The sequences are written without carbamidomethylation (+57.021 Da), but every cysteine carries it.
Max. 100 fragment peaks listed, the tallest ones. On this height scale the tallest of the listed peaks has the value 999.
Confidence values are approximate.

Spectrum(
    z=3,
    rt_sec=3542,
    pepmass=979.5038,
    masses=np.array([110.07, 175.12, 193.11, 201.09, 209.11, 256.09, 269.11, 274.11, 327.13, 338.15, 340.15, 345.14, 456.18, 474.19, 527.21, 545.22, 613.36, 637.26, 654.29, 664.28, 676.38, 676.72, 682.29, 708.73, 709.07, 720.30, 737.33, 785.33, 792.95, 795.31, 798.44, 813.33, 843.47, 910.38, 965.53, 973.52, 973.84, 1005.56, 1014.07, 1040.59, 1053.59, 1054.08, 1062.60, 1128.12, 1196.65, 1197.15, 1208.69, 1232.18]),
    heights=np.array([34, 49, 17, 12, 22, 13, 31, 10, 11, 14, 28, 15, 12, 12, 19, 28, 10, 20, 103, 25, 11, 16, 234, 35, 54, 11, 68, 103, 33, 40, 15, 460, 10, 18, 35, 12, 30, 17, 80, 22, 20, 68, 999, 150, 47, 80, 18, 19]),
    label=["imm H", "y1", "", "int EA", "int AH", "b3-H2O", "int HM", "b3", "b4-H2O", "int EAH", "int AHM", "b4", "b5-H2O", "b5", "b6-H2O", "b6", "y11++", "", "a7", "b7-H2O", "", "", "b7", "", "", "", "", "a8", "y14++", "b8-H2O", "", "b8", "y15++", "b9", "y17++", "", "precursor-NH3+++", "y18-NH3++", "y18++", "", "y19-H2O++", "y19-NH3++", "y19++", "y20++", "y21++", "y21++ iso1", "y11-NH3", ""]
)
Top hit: GSEAEAHMPPPFTPYVPRILNGLASER (90%)
Modified residues: none
Monoisotopic mass: 2935.4651 Da
Error: +8.3 ppm
Explained intensity: 91%
Bond coverage: 12 of 26
Precursor neutral mass: 2935.490 Da

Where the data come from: Species sampled: Homo sapiens. Proteins were subjected to digestion with trypsin. Fragmentation | HCD.